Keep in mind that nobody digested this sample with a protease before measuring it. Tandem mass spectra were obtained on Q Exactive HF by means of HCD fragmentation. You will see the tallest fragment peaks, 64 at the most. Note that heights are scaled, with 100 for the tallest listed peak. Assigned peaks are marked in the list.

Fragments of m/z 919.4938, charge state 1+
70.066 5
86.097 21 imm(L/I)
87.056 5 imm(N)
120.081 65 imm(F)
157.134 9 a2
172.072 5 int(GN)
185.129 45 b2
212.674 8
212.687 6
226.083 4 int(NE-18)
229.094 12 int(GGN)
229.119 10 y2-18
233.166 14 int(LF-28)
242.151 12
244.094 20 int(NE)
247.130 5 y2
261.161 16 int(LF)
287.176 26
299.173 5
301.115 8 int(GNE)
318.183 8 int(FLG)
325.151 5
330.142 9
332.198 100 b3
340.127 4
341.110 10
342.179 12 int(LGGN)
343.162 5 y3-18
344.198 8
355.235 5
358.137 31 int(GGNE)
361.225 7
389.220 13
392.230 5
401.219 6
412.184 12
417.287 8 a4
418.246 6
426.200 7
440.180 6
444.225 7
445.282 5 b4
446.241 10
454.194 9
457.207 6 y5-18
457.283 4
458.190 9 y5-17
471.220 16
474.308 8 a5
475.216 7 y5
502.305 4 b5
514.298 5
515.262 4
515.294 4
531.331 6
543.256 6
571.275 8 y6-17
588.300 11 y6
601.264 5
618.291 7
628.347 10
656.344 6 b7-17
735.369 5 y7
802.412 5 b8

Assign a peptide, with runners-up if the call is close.
1) ALFLGGNEV [99%]

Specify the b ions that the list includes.
b2, b3, b4, b5 and b8.

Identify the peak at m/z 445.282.
The signal at m/z 445.282 corresponds to b4, namely the first 4 residues (ALFL), charge 1+.